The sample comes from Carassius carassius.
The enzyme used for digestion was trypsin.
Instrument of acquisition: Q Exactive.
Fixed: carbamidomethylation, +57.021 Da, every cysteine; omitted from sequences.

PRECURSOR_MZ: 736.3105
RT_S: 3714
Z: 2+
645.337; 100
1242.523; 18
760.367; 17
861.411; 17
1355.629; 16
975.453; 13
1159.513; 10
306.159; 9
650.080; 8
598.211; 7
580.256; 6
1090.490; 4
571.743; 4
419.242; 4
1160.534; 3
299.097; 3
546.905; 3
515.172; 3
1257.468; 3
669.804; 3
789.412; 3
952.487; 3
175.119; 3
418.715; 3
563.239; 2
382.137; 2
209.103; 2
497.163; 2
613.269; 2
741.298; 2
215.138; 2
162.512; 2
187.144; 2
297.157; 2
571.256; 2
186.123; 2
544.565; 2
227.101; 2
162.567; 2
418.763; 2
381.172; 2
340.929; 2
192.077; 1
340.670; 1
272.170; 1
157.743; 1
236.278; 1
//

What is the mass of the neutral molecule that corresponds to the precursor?
Multiplying (m/z − 1.00728) by 2 gives a neutral mass of 1470.606 Da.

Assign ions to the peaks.
175.119 -> y1; 187.144 -> a2; 215.138 -> b2; 227.101 -> int. PE; 306.159 -> y2; 382.137 -> b3; 419.242 -> y3; 497.163 -> b4; 580.256 -> y10-H3PO4²⁺; 645.337 -> y5; 760.367 -> y6; 861.411 -> y7; 975.453 -> y8; 1090.490 -> y9; 1257.468 -> y10

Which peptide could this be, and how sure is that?
* LTS[Phospho]DNTDPEIMR	0.99